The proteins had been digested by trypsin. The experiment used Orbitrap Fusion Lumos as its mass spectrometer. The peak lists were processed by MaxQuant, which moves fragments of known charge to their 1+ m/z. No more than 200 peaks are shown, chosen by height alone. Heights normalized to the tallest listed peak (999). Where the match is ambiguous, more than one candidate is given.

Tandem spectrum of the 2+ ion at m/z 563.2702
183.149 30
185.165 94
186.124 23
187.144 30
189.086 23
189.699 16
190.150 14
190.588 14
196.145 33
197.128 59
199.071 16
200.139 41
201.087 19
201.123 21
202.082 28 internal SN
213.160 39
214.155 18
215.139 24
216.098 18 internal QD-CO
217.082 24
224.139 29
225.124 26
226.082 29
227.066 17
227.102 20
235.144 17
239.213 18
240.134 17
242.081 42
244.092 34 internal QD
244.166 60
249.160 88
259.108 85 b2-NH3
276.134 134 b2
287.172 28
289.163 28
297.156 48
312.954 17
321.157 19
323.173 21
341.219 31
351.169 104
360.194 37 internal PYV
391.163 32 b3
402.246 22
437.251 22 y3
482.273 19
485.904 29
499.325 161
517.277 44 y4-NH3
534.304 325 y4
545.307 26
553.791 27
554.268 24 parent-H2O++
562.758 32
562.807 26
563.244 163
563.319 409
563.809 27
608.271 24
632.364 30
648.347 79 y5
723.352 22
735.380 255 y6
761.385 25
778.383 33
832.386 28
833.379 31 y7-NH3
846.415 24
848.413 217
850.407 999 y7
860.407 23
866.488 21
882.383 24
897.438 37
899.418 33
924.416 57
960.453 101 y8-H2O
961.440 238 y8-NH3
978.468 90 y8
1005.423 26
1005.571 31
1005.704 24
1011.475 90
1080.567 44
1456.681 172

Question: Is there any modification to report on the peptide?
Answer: The answer is no.

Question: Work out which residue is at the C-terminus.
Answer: Arginine (R).

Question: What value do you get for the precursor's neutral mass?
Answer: Result 1124.526 Da; calc: (m/z − 1.00728) × 2.

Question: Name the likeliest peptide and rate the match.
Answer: FQDSNPYVR
Estimated confidence: 0.99
Competing matches: none in contention